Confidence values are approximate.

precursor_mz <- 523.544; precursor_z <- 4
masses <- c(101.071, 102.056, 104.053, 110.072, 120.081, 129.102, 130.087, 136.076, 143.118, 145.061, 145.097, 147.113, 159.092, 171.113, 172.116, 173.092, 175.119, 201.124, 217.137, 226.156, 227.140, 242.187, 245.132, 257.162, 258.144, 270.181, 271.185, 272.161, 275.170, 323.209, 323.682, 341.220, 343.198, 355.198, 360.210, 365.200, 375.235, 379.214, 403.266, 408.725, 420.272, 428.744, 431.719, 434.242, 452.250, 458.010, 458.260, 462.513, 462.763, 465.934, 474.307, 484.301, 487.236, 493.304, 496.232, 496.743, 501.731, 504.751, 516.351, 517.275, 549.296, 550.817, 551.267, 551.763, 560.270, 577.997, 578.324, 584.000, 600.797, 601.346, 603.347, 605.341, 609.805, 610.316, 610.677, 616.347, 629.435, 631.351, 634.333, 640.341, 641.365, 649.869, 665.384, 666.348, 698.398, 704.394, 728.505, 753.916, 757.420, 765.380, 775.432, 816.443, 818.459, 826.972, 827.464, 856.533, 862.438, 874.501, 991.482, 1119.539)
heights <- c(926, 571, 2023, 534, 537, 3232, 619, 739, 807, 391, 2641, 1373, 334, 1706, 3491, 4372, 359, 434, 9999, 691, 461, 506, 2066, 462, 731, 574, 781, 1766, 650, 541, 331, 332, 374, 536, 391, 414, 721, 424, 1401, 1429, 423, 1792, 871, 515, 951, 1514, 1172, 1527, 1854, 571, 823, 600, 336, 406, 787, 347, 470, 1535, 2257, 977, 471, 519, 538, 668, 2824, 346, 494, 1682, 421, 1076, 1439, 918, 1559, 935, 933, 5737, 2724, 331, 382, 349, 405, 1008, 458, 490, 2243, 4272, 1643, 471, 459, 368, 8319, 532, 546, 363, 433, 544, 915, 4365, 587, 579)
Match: MLPPKEPPTDEQVILKQK (high, 99%)
Modifications: none
Elemental formula: C94H159N23O28S
Theoretical neutral mass: 2090.1446 Da
Source protein: Biopolymer transport protein ExbD/TolR (Celly_1828, F0RC17)
Taxon: Cellulophaga lytica
Precursor neutral mass: 2090.147 Da
Residues the ladder does not order: M1-L2, K5-E6, E11-Q12
Fragment matches:
a2	217.137
b7-H2O	775.432
y16+++	616.347
y1-H2O	129.102
y5	629.435
y4	516.351
y12++	698.398
b2	245.132
imm(M)	104.053
y16++++ iso1	462.763
y15+++	584.000
y6	728.505
y16++++	462.513
y3	403.266
y1	147.113
y10++	601.346
y11++	649.869
int. PPKE	452.250
imm(Q)	101.071
y2-NH3	258.144
int. PK	226.156
y2	275.170
y1-NH3	130.087
y8-H2O++	484.301
imm(E)	102.056
y12+++	465.934
y14-NH3++	818.459
int. PPK	323.209
int. PKE	355.198
y9++	550.817
int. LK	242.187
y13-H2O++	753.916
y2-H2O	257.162
y7-NH3++	420.272
y8++	493.304
y11-NH3++	641.365
y14++	826.972
int. QVI	341.220

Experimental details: The study covers Cellulophaga lytica and Pseudosulfitobacter pseudonitzschiae. Sample conditions: material: cells from agar colonies; medium: RMAR agar (1.2% agar). enzyme=trypsin. The spectra come from Orbitrap Exploris 480, and fragmentation was by HCD.